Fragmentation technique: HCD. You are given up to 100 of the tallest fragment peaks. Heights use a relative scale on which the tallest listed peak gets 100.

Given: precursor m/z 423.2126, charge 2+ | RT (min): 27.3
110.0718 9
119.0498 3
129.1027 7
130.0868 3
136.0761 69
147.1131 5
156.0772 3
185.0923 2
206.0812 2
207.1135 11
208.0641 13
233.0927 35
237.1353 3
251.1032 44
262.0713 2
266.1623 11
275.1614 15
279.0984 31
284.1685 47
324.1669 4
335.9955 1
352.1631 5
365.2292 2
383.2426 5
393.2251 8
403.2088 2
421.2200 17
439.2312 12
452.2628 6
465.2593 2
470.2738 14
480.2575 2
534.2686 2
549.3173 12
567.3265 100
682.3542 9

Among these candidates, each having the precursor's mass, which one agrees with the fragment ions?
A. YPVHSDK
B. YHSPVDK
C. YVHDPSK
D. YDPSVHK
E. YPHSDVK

Answer: D

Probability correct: 99%
Assignments:
147.11,y1
383.24,y3
470.27,y4
567.33,y5
682.35,y6
279.10,b2
129.10,y1-H2O
130.09,y1-NH3
266.16,y2-H2O
365.23,y3-H2O
452.26,y4-H2O
549.32,y5-H2O
275.16,y5-H2O²⁺
251.10,a2
185.09,PS internal
237.14,VH internal
324.17,SVH internal
421.22,PSVH internal
110.07,Imm-H
136.08,Imm-Y